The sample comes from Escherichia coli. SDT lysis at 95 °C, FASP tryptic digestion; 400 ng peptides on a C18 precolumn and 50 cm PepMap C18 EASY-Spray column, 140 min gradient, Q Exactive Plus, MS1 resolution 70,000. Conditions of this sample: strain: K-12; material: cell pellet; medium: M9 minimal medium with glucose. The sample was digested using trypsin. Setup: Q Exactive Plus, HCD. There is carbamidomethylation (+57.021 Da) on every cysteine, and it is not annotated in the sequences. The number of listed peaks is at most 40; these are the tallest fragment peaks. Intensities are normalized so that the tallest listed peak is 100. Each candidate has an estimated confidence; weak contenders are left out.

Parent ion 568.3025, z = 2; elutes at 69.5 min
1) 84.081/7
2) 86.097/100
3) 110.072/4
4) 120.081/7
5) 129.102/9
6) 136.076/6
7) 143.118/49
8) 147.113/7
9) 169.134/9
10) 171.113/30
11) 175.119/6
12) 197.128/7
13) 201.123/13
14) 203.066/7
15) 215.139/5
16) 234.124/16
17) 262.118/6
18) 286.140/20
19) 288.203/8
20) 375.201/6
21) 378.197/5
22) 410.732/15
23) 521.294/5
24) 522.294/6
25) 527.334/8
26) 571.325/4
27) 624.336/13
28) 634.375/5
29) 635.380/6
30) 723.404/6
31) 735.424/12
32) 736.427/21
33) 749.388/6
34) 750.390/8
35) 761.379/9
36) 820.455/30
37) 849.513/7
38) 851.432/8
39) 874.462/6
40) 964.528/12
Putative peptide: SDIPVFVGSSK
Match probability: 99%
PTMs: none | Theoretical neutral mass: 1134.5921 Da | Precursor mass error: -1.4 ppm | Bonds covered: 6 of 10 | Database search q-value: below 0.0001 | Neutral mass: 1134.590 Da | Residues the ladder does not order: S1-D2, F6-V7, G8-S10
Peak identities: y1 147.11, y4 378.20, y6 624.34, y7 723.40, y8 820.46, y8²⁺ 410.73, b2 203.07, y1-H2O 129.10, immonium K-NH3 84.08, immonium L/I 86.10, immonium F 120.08
Probably co-isolated: GLDITITTTAK [z=2] - b2 171.11, b3 286.14, y5 521.29, y6 634.38, y7 735.42